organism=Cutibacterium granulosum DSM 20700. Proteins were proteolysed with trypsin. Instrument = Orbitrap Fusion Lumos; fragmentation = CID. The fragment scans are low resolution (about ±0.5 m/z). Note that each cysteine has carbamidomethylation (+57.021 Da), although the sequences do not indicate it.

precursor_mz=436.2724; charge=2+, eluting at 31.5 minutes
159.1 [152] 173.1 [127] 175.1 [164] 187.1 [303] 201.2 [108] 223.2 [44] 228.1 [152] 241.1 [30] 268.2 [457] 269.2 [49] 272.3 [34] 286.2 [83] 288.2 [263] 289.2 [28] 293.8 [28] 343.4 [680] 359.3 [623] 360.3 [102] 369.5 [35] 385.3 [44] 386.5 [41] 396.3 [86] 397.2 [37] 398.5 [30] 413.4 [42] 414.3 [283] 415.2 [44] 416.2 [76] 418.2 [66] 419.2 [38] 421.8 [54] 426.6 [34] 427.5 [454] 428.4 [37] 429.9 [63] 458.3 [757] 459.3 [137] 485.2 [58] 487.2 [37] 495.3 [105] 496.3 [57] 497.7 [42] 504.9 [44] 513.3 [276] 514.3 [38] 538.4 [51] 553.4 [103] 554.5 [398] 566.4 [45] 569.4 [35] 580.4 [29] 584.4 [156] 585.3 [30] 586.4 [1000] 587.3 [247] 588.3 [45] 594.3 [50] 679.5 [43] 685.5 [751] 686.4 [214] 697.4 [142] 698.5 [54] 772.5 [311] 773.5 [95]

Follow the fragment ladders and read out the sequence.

With a charge of 2+, the precursor at m/z 436.2724 amounts to 870.530 Da as a neutral molecule.

From the C-terminus, the y series, with water plus one proton (19.018) as its origin:
y1 175.1: +156.1 = R
y2 288.2: +113.1 = L/I
y3 359.3: +71.1 = A
y4 458.3: +99.0 = V
y5 586.4: +128.1 = K/Q
y6 685.5: +99.1 = V
y7 772.5: +87.0 = S
MH+ - last y ion: 99.0 = V

Beginning at a proton (1.007), read the b ions from the N-terminus:
b? 187.1: +186.1 = a gap, perhaps W, or A + D, or E + G, or S + V
b? 286.2: +99.1 = V
b? 414.3: +128.1 = K/Q
b? 513.3: +99.0 = V
b? 584.4: +71.1 = A
b? 697.4: +113.0 = L/I
What is left from the last b ion to MH+ less water: 156.1 = R

The spectrum is assigned to VSVQVALR, calculated mass 870.529 Da. The masses do not tell L from I or K from Q, so that choice is not read from the ladders.

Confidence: confident
Peaks accounted for:
y1+: 175.1
y2+: 288.2
y3+: 359.3
y4+: 458.3
y5+: 586.4
y6+: 685.5
y6++: 343.4
y7+: 772.5
b2+: 187.1
b3+: 286.2
b4+: 414.3
b5+: 513.3
b6+: 584.4
b7+: 697.4
y5-NH3+: 569.4
b3-H2O+: 268.2
b4-H2O+: 396.3
b5-H2O+: 495.3
b6-H2O+: 566.4
b7-H2O+: 679.5
a2+: 159.1
parent-H2O++: 427.5
y3+ iso1: 360.3
b4+ iso1: 415.2
y4+ iso1: 459.3
b5+ iso1: 514.3
b6+ iso1: 585.3
y5+ iso1: 587.3
y6+ iso1: 686.4
b7+ iso1: 698.5
y7+ iso1: 773.5